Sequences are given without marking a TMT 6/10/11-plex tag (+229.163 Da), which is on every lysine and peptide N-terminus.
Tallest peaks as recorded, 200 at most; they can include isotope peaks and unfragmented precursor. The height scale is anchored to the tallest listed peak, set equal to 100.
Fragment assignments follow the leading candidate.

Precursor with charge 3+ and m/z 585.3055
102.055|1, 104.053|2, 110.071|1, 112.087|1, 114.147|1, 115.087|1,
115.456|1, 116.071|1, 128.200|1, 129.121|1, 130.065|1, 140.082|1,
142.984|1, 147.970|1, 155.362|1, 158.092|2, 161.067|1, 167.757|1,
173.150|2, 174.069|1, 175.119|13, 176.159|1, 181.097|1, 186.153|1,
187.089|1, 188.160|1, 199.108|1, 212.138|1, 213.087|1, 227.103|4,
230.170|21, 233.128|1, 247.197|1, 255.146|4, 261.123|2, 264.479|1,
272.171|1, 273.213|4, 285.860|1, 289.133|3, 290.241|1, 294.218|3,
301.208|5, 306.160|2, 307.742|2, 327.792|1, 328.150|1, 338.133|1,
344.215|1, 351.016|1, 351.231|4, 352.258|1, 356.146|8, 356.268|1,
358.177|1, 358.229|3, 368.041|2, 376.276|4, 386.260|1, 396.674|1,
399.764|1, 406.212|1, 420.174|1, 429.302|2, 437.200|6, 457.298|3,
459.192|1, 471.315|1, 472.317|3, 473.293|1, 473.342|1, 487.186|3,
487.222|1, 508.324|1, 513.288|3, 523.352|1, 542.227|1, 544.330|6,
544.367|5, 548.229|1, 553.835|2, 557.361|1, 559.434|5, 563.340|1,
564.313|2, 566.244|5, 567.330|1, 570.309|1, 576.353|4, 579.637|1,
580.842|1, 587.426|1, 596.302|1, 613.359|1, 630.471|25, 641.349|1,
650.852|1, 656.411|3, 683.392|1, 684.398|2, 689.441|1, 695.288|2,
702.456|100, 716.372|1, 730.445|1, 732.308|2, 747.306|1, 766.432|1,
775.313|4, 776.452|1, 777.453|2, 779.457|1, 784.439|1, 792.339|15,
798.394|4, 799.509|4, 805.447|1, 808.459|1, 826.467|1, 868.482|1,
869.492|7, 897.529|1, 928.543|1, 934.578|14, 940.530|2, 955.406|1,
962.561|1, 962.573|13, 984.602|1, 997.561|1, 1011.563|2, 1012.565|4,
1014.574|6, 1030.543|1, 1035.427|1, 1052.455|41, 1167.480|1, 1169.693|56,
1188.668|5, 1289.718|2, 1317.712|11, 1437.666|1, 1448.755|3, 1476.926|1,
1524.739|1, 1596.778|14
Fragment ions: 175.119 [y1], 306.160 [y2], 437.200 [y3], 566.244 [y4], 695.288 [y5], 792.339 [y6], 396.674 [y6²⁺], 955.406 [y7], 1052.455 [y8], 1167.480 [y9], 587.426 [b1], 294.218 [b1²⁺], 702.456 [b2], 799.509 [b3], 962.573 [b4], 1188.668 [b6], 1317.712 [b7], 1448.755 [b8], 158.092 [y1-NH3], 289.133 [y2-NH3], 420.174 [y3-NH3], 548.229 [y4-H2O], 775.313 [y6-NH3], 1035.427 [y8-NH3], 650.852 [b7-NH3²⁺], 716.372 [b8-NH3²⁺], 559.434 [a1], 934.578 [a4], 1289.718 [a7], 579.637 [prec-NH3³⁺], 199.108 [internal-PE-CO], 213.087 [internal-DP], 227.103 [internal-PE], 233.128 [internal-PY-CO], 261.123 [internal-PY], 338.133 [internal-PEE-H2O], 356.146 [internal-PEE], 358.177 [internal-PYP], 487.186 [internal-PEEM], 487.222 [internal-PYPE], 747.306 [internal-PYPEEM], 102.055 [Imm-E], 104.053 [Imm-M], 112.087 [Imm-R-NH3], 230.170 [whole tag]
Peptide: KDPYPEEMMR (near certain)
Error: +0.1 ppm; Cleavages seen: 9 of 9; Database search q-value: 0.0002

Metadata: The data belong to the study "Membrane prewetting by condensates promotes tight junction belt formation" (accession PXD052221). The sample comes from Canis lupus familiaris. Conditions of this sample: strain: MDCK-II. The proteins had been digested by trypsin. The instrument used was Orbitrap Fusion Lumos.